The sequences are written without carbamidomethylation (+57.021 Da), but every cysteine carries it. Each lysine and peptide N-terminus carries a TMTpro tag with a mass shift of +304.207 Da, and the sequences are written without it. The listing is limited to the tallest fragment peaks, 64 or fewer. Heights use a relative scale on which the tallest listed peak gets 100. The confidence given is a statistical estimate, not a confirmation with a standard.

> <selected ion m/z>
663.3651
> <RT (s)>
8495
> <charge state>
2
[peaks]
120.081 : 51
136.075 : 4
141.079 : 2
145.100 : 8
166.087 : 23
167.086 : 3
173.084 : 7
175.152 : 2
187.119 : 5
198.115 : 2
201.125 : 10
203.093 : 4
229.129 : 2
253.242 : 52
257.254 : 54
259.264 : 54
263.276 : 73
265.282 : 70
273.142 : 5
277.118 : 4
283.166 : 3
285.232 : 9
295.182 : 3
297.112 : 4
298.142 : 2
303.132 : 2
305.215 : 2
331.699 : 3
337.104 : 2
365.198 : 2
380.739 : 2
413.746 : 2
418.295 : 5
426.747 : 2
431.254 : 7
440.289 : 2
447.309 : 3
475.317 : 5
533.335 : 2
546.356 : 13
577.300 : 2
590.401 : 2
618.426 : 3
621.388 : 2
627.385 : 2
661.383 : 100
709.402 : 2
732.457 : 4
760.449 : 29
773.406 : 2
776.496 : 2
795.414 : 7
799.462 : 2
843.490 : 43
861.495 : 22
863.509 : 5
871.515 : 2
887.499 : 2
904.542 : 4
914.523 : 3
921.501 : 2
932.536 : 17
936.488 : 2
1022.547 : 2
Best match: LGADVTAVEF 99%
Modified residues: only the fixed ones; Formula: C54[13C]7H97N11[15N]2O19; Error: -3.2 ppm; Cleavages seen: 8 of 9; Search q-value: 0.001; Observed mass: 1324.716 Da; Termini: one end was not made by the enzyme; Residues the ladder does not order: V8-E9
Interpreted peaks: 120.081 = immonium F; 166.087 = y1; 277.118 = y2-H2O; 305.215 = cleaved tag; 418.295 = b1; 475.317 = b2; 546.356 = b3; 661.383 = b4; 732.457 = a5; 760.449 = b5; 843.490 = b6-H2O; 861.495 = b6; 904.542 = a7; 914.523 = b7-H2O; 932.536 = b7

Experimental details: Sample from Cricetulus griseus. Sample details: run type: fraction series; strain: CHO-K1 GS; material: cells; extract: tryptic peptides, high pH reversed-phase fraction; fraction: fraction 2. The digestion used trypsin. The mass spectrometer was timsTOF Pro.